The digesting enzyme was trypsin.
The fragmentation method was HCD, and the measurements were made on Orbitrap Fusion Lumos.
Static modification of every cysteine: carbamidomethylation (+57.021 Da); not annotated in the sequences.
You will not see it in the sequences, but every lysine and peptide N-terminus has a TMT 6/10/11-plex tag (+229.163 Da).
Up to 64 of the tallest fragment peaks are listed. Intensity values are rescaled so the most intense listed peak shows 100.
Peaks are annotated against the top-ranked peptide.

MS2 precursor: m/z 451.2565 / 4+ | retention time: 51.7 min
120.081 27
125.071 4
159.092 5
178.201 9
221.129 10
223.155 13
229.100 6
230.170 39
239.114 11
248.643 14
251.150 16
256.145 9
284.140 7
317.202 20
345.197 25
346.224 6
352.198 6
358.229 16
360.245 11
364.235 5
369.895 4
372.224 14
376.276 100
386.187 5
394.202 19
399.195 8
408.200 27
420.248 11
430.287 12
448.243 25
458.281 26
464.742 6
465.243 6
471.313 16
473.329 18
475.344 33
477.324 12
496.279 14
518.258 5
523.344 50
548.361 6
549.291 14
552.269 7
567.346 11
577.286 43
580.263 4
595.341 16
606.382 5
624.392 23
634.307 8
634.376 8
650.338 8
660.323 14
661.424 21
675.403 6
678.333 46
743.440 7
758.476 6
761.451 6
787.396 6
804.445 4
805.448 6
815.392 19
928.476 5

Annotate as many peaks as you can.
- y1, 376.276
- y2, 523.344
- y3, 624.392
- y4, 761.451
- b1, 317.202
- b2, 448.243
- b3, 577.286
- b4, 678.333
- b5, 815.392
- b5^2, 408.200
- b6, 928.476
- b6^2, 464.742
- y3-18, 606.382
- y4-18, 743.440
- y4-18^2, 372.224
- b4-18, 660.323
- b5-18^2, 399.195
- a2, 420.248
- a3, 549.291
- a4, 650.338
- a5, 787.396
- HI-28 internal, 223.155
- TH internal, 239.114
- HI internal, 251.150
- THI internal, 352.198
- HII internal, 364.235
- imm. F, 120.081
- intact tag, 230.170
- b6^2 isotope, 465.243

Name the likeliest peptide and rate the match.
SMETHIIHTFK (prob. 0.99)

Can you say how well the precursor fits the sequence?
Calculation gives m/z 451.2563, hence an error of +0.4 ppm.

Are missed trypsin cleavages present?
Zero.

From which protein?
Riboflavin kinase (Rfk, Q8CFV9), residues 77 to 87.

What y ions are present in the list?
y1, y2, y3 and y4.